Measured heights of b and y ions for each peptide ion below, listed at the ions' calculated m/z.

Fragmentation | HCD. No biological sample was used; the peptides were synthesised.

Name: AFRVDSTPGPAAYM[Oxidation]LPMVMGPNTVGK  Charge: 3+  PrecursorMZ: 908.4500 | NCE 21
- 147.113 = 2.4 (y1)
- 204.134 = 16.7 (y2)
- 303.203 = 4.8 (y3)
- 550.280 = 9.5 (b11^2)
- 565.788 = 59.5 (y11^2)
- 585.799 = 21.4 (b12^2)
- 589.309 = 2.4 (b5)
- 615.346 = 9.5 (y6)
- 622.331 = 14.3 (y12^2)
- 667.330 = 23.8 (b13^2)
- 672.367 = 38.1 (y7)
- 676.341 = 2.4 (b6)
- 695.848 = 4.8 (y13^2)
- 740.848 = 59.5 (b14^2)
- 777.389 = 42.8 (b7)
- 797.390 = 61.9 (b15^2)
- 803.408 = 33.3 (y8)
- 812.898 = 2.4 (y15^2)
- 845.917 = 4.8 (b16^2)
- 896.943 = 4.8 (y17^2)
- 902.476 = 31.0 (y9)
- 911.437 = 9.5 (b17^2)
- 931.463 = 7.1 (b9)
- 960.971 = 19.0 (b18^2)
- 973.980 = 26.2 (y19^2)
- 1026.491 = 11.9 (b19^2)
- 1033.517 = 9.5 (y10)
- 1055.002 = 2.4 (b20^2)
- 1099.553 = 9.5 (b11)
- 1130.570 = 100.0 (y11)
- 1170.590 = 16.7 (b12)
- 1243.654 = 16.7 (y12)
- 1260.608 = 2.4 (b24^2)
- 1333.654 = 7.1 (b13)
- 1390.689 = 7.1 (y13)
- 1480.689 = 7.1 (b14)
- 1553.752 = 4.8 (y14)
- 1593.773 = 19.0 (b15)

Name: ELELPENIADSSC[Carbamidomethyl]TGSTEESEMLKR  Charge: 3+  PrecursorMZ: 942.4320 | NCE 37
- 175.119 = 48.7 (y1)
- 243.134 = 100.0 (b2)
- 303.214 = 14.5 (y2)
- 372.177 = 69.7 (b3)
- 382.210 = 3.9 (y6^2)
- 416.298 = 10.5 (y3)
- 547.338 = 22.4 (y4)
- 676.381 = 10.5 (y5)
- 763.413 = 38.2 (y6)
- 892.456 = 35.5 (y7)
- 908.888 = 3.9 (y16^2)
- 944.407 = 7.9 (y17^2)
- 1021.498 = 19.7 (y8)
- 1122.546 = 23.7 (y9)
- 1171.018 = 14.5 (y21^2)
- 1209.578 = 18.4 (y10)
- 1211.579 = 7.9 (b11)
- 1227.560 = 3.9 (y22^2)
- 1266.599 = 48.7 (y11)
- 1367.647 = 29.0 (y12)
- 1527.678 = 13.2 (y13)
- 1614.710 = 14.5 (y14)
- 1701.742 = 22.4 (y15)
- 1703.743 = 3.9 (b16)
- 1816.769 = 14.5 (y16)
- 1887.806 = 13.2 (y17)

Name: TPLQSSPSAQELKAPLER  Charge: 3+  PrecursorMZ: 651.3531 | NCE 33
- 175.119 = 20.0 (y1)
- 199.108 = 34.0 (b2)
- 304.162 = 1.0 (y2)
- 312.192 = 23.0 (b3)
- 357.219 = 7.0 (y6^2)
- 413.761 = 4.0 (y7^2)
- 417.246 = 1.0 (y3)
- 440.250 = 16.0 (b4)
- 478.282 = 1.0 (y8^2)
- 514.298 = 69.0 (y4)
- 527.282 = 5.0 (b5)
- 542.311 = 6.0 (y9^2)
- 577.830 = 12.0 (y10^2)
- 585.336 = 87.0 (y5)
- 614.314 = 6.0 (b6)
- 621.346 = 8.0 (y11^2)
- 669.872 = 100.0 (y12^2)
- 713.430 = 75.0 (y6)
- 756.904 = 86.0 (y14^2)
- 820.934 = 37.0 (y15^2)
- 826.515 = 40.0 (y7)
- 869.436 = 8.0 (b9)
- 877.476 = 29.0 (y16^2)
- 926.002 = 1.0 (y17^2)
- 955.557 = 31.0 (y8)
- 997.495 = 4.0 (b10)
- 1083.616 = 18.0 (y9)
- 1126.537 = 5.0 (b11)
- 1154.653 = 7.0 (y10)
- 1241.685 = 9.0 (y11)
- 1338.738 = 16.0 (y12)
- 1512.802 = 5.0 (y14)

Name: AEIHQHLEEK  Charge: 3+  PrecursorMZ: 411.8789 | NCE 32
- 147.113 = 43.9 (y1)
- 201.087 = 56.1 (b2)
- 259.645 = 2.2 (y4^2)
- 276.155 = 40.6 (y2)
- 328.174 = 4.4 (y5^2)
- 358.677 = 8.8 (b6^2)
- 392.203 = 2.2 (y6^2)
- 405.198 = 18.7 (y3)
- 415.219 = 4.4 (b7^2)
- 451.230 = 4.4 (b4)
- 460.733 = 100.0 (y7^2)
- 479.741 = 6.6 (b8^2)
- 517.275 = 33.0 (y8^2)
- 518.282 = 33.0 (y4)
- 544.262 = 6.6 (b9^2)
- 579.289 = 5.5 (b5)
- 581.796 = 8.8 (y9^2)
- 655.341 = 38.5 (y5)
- 716.347 = 13.2 (b6)
- 783.400 = 33.0 (y6)
- 920.458 = 12.1 (y7)

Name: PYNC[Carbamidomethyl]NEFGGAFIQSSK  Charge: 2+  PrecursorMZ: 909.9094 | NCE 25
- 147.113 = 12.0 (y1)
- 234.145 = 21.0 (y2)
- 261.123 = 30.0 (b2)
- 321.177 = 50.0 (y3)
- 375.166 = 37.0 (b3)
- 449.235 = 62.0 (y4)
- 535.197 = 16.0 (b4)
- 562.320 = 27.0 (y5)
- 649.240 = 13.0 (b5)
- 709.388 = 33.0 (y6)
- 722.830 = 3.0 (y13^2)
- 778.282 = 35.0 (b6)
- 779.851 = 37.0 (y14^2)
- 837.446 = 26.0 (y8)
- 861.383 = 16.0 (y15^2)
- 894.468 = 100.0 (y9)
- 925.351 = 23.0 (b7)
- 982.372 = 7.0 (b8)
- 1039.394 = 7.0 (b9)
- 1041.536 = 90.0 (y10)
- 1110.431 = 17.0 (b10)
- 1170.579 = 27.0 (y11)
- 1257.499 = 18.0 (b11)
- 1284.622 = 40.0 (y12)
- 1370.583 = 23.0 (b12)
- 1444.653 = 34.0 (y13)
- 1498.642 = 11.0 (b13)
- 1558.695 = 49.0 (y14)
- 1585.674 = 3.0 (b14)
- 1721.759 = 6.0 (y15)

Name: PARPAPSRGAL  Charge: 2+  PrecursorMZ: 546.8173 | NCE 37
- 132.102 = 6.0 (y1)
- 169.097 = 14.0 (b2)
- 203.139 = 3.0 (y2)
- 325.198 = 32.0 (b3)
- 384.722 = 3.0 (y8^2)
- 417.241 = 13.0 (b8^2)
- 445.751 = 3.0 (b9^2)
- 462.772 = 5.0 (y9^2)
- 481.270 = 4.0 (b10^2)
- 493.288 = 10.0 (b5)
- 498.291 = 3.0 (y10^2)
- 503.294 = 4.0 (y5)
- 600.346 = 10.0 (y6)
- 671.383 = 4.0 (y7)
- 677.373 = 5.0 (b7)
- 768.436 = 100.0 (y8)

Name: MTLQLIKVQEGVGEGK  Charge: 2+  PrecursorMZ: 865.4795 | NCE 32
- 147.113 = 21.0 (y1)
- 204.134 = 55.0 (y2)
- 233.095 = 40.0 (b2)
- 333.177 = 5.0 (y3)
- 346.180 = 10.0 (b3)
- 390.198 = 58.0 (y4)
- 474.238 = 48.0 (b4)
- 546.288 = 47.0 (y6)
- 587.322 = 37.0 (b5)
- 675.331 = 33.0 (y7)
- 692.893 = 9.0 (y13^2)
- 700.406 = 17.0 (b6)
- 749.435 = 29.0 (y14^2)
- 799.959 = 19.0 (y15^2)
- 803.389 = 30.0 (y8)
- 902.458 = 60.0 (y9)
- 927.570 = 21.0 (b8)
- 1030.553 = 100.0 (y10)
- 1143.637 = 84.0 (y11)
- 1256.721 = 52.0 (y12)
- 1384.779 = 15.0 (y13)

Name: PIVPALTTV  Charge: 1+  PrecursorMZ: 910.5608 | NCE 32
- 211.144 = 51.0 (b2)
- 219.134 = 8.0 (y2)
- 310.213 = 39.0 (b3)
- 320.182 = 5.0 (y3)
- 407.265 = 8.0 (b4)
- 433.266 = 5.0 (y4)
- 478.302 = 21.0 (b5)
- 504.303 = 1.0 (y5)
- 591.386 = 21.0 (b6)
- 601.356 = 100.0 (y6)
- 692.434 = 8.0 (b7)
- 700.424 = 13.0 (y7)
- 793.482 = 2.0 (b8)

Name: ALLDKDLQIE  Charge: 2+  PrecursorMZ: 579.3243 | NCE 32
- 148.060 = 78.0 (y1)
- 185.128 = 83.0 (b2)
- 261.145 = 72.0 (y2)
- 298.213 = 12.0 (b3)
- 656.361 = 33.0 (b6)
- 769.445 = 36.0 (b7)
- 860.436 = 28.0 (y7)
- 897.504 = 100.0 (b8)
- 973.520 = 49.0 (y8)
- 1010.588 = 12.0 (b9)

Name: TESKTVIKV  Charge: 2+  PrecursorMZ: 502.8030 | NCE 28
- 118.086 = 13.0 (y1)
- 231.098 = 67.0 (b2)
- 246.181 = 64.0 (y2)
- 318.130 = 7.0 (b3)
- 359.265 = 11.0 (y3)
- 387.758 = 36.0 (y7^2)
- 444.263 = 23.0 (b8^2)
- 446.225 = 9.0 (b4)
- 452.279 = 12.0 (y8^2)
- 458.334 = 5.0 (y4)
- 547.272 = 10.0 (b5)
- 559.381 = 13.0 (y5)
- 646.341 = 43.0 (b6)
- 687.476 = 6.0 (y6)
- 759.425 = 81.0 (b7)
- 774.508 = 100.0 (y7)
- 903.551 = 7.0 (y8)

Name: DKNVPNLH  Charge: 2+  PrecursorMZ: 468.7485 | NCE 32
- 156.077 = 68.0 (y1)
- 244.129 = 23.0 (b2)
- 269.161 = 19.0 (y2)
- 358.172 = 20.0 (b3)
- 383.204 = 6.0 (y3)
- 457.241 = 14.0 (b4)
- 480.257 = 100.0 (y4)
- 579.325 = 22.0 (y5)
- 668.336 = 4.0 (b6)
- 693.368 = 15.0 (y6)

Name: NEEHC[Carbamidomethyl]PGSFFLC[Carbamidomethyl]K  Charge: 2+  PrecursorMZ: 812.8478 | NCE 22
- 147.113 = 6.0 (y1)
- 244.093 = 6.0 (b2)
- 307.143 = 31.0 (y2)
- 373.135 = 3.0 (b3)
- 420.228 = 13.0 (y3)
- 510.194 = 35.0 (b4)
- 567.296 = 12.0 (y4)
- 603.238 = 7.0 (b10^2)
- 626.784 = 47.0 (y10^2)
- 670.225 = 71.0 (b5)
- 691.305 = 49.0 (y11^2)
- 755.826 = 6.0 (y12^2)
- 824.299 = 3.0 (b7)
- 911.331 = 5.0 (b8)
- 955.471 = 100.0 (y8)
- 1058.400 = 9.0 (b9)
- 1115.501 = 44.0 (y9)
- 1205.468 = 13.0 (b10)
- 1252.560 = 14.0 (y10)
- 1318.552 = 28.0 (b11)
- 1478.583 = 11.0 (b12)

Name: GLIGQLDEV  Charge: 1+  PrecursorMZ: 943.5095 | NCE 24
- 284.197 = 17.0 (b3)
- 341.218 = 7.0 (b4)
- 362.156 = 4.0 (y3)
- 469.277 = 73.0 (b5)
- 475.240 = 14.0 (y4)
- 582.361 = 86.0 (b6)
- 603.298 = 19.0 (y5)
- 660.320 = 63.0 (y6)
- 697.388 = 66.0 (b7)
- 773.404 = 65.0 (y7)
- 826.430 = 100.0 (b8)

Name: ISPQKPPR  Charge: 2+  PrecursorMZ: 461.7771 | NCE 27
- 201.123 = 5.0 (b2)
- 361.719 = 100.0 (y6^2)
- 369.224 = 10.0 (y3)
- 405.235 = 21.0 (y7^2)
- 497.319 = 6.0 (y4)
- 625.378 = 2.0 (y5)
- 722.431 = 13.0 (y6)